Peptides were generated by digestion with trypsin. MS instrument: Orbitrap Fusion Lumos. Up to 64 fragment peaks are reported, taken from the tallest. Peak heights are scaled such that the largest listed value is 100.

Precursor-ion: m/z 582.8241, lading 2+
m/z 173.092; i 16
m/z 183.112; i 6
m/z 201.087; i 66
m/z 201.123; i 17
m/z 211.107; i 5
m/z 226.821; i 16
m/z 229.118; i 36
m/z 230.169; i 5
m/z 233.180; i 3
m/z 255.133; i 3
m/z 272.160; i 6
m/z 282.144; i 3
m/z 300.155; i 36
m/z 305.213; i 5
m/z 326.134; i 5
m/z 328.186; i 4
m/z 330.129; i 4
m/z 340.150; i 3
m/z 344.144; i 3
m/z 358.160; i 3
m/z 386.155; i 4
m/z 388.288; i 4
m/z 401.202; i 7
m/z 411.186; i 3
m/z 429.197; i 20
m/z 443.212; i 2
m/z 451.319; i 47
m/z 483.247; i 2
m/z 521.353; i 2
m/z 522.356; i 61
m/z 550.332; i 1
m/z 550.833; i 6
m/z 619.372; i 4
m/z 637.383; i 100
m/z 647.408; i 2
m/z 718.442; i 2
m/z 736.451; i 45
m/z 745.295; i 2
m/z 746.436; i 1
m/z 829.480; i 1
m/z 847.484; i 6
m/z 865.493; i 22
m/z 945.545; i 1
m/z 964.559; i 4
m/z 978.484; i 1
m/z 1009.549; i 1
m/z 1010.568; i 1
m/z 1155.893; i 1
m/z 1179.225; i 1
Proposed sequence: AEVEVDAK(+304.21) (near certain, 99%)
Mass error: -1.9 ppm | Bonds covered: 6 of 7 | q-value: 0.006
Assignments: {"y3": 637.38, "b2": 201.09, "y2": 522.36, "y1": 451.32, "y4": 736.45, "b3": 300.16, "int. EV": 229.12, "y5": 865.49, "b4": 429.20, "int. EV-CO": 201.12, "a2": 173.09, "a4": 401.20, "y5-H2O": 847.48, "a3": 272.16, "int. EVD-H2O": 326.13, "int. EV-H2O": 211.11, "whole tag": 305.21, "y3-H2O": 619.37, "int. VEV": 328.19, "y6": 964.56, "int. EVE": 358.16, "b4-H2O": 411.19, "int. EVE-H2O": 340.15, "int. EVD": 344.14, "b3-H2O": 282.14, "y4-H2O": 718.44, "int. VEVD": 443.21}